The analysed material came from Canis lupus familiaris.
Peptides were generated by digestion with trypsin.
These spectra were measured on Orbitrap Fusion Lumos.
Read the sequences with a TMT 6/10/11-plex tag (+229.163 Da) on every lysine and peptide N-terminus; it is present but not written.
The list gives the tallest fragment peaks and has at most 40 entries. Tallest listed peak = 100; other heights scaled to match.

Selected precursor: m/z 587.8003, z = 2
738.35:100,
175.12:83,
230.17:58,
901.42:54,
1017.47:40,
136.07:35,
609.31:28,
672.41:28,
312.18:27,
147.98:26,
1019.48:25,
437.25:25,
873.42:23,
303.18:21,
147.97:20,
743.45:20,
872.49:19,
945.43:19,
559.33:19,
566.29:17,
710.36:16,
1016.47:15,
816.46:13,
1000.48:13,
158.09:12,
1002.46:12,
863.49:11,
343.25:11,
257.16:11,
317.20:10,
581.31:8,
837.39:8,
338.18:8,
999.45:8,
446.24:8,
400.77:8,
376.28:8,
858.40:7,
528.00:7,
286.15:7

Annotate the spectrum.
738.35 = b4, 175.12 = y1, 230.17 = tag ion, 901.42 = b5, 136.07 = Imm-Y, 609.31 = b3, 437.25 = y3, 873.42 = a5, 566.29 = y4, 710.36 = a4, 1000.48 = b6, 158.09 = y1-NH3, 257.16 = y2-NH3, 317.20 = b1, 581.31 = a3, 858.40 = y6

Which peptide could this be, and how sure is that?
SYEEYVR
Certainty: almost certain, 98%
Next best: nothing close

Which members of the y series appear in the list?
y1, y3, y4 and y6.

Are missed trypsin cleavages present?
Count: 0.